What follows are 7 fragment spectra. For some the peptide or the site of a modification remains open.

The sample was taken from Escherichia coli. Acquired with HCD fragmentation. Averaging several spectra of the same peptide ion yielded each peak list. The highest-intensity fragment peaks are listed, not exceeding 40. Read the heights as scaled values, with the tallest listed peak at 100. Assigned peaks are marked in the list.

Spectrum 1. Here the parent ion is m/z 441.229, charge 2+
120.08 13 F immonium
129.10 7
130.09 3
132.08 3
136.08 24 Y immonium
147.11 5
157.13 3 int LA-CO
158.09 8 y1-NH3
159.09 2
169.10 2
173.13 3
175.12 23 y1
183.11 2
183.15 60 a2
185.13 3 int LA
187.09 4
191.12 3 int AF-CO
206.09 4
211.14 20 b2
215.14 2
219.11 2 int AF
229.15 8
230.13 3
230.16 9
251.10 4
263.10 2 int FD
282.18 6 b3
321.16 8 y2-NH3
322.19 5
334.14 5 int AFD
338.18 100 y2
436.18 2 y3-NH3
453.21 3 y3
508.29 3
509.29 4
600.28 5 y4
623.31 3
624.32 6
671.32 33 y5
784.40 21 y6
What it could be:
#1 PLAFDYR 99%
Formula: C42H60N10O11; Source protein: Cytochrome bd-II ubiquinol oxidase subunit 2 (appB, P26458)

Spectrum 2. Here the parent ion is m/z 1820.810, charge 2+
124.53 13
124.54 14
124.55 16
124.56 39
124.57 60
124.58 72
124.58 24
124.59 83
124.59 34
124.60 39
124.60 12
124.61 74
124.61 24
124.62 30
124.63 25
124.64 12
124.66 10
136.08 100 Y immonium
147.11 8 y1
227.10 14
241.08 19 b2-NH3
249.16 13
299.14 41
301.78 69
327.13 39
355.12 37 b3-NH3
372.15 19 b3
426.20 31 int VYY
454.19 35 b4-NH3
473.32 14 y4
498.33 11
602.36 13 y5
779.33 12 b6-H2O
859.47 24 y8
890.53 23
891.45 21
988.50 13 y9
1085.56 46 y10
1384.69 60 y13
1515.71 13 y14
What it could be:
#1 QENVYYYITTLNENY(+79.97)HMPAMPEGAEEGIRK 30%
#2 QENVYYY(+79.97)ITTLNENYHMPAMPEGAEEGIRK 30%
#3 QENVYYYITT(+79.97)LNENYHMPAMPEGAEEGIRK 10%
#4 QENVYYYIT(+79.97)TLNENYHMPAMPEGAEEGIRK 10%

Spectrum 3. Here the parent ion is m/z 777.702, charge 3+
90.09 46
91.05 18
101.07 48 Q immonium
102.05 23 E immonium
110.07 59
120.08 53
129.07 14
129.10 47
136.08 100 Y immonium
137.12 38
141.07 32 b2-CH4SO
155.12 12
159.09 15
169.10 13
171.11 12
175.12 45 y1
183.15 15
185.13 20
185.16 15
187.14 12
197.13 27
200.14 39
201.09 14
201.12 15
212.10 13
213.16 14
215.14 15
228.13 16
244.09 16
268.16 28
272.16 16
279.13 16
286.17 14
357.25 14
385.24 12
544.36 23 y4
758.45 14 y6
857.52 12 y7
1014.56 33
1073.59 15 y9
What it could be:
#1 GM(+15.99)DQY(+43.01)AEQLYTDVVDLQKR 90%
Formula: C99H155N27O36S; Source protein: Iron uptake system component EfeO (efeO, P0AB24)

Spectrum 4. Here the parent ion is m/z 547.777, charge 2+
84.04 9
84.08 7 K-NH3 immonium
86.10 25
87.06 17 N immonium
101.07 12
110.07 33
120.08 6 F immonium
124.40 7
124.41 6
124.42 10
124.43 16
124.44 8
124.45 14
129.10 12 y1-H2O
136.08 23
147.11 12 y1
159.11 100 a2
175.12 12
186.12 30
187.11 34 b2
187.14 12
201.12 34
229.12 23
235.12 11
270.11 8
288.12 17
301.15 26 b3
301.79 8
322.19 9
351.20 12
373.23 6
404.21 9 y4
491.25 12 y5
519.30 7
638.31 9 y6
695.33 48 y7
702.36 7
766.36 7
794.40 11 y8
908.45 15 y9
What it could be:
#1 SVNVGFSGGE(+14.02)K 99%
Formula: C47H75N13O17; Source protein: Probable ATP-dependent transporter SufC (sufC, P77499)

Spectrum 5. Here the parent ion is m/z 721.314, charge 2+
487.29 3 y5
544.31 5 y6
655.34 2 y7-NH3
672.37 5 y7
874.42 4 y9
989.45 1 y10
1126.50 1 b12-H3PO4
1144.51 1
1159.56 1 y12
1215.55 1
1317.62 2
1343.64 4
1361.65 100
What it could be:
#1 T(+79.97)TGLDSDQGPTAAK 50%
#2 TT(+79.97)GLDSDQGPTAAK 50%
Source protein: Leu/Ile/Val-binding protein (livJ, P0AD96)

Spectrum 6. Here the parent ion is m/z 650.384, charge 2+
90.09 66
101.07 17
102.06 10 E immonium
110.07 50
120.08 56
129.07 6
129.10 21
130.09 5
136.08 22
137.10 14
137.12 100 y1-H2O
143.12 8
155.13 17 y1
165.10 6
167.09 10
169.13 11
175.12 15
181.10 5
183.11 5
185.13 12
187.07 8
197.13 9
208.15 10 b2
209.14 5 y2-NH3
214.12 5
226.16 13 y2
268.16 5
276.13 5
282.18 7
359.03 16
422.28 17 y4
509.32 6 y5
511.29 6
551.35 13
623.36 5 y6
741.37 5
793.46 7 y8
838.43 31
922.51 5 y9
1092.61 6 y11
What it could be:
#1 AK(+8.01)GLEGINSPVAK(+8.01) 90%
Formula: C44[13C]12H98N12[15N]4O18; Source protein: Aspartate--tRNA ligase (aspS, P21889)

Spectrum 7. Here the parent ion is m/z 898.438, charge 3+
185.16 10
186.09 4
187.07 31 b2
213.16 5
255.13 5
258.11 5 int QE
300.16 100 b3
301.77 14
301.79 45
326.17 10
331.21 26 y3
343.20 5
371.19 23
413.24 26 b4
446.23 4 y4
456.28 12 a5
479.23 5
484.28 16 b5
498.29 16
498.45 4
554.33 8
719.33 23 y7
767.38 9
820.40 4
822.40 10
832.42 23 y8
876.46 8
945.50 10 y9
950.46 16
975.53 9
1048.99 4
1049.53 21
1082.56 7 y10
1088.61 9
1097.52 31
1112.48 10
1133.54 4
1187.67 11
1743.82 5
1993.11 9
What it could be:
#1 DALLAPPAWQEGGSM(+15.99)AHLLGTDDVGR 75%
#2 DALLAPPAW(+15.99)QEGGSMAHLLGTDDVGR 15%
Source protein: Dipeptide transport system permease protein DppC (dppC, P0AEG1)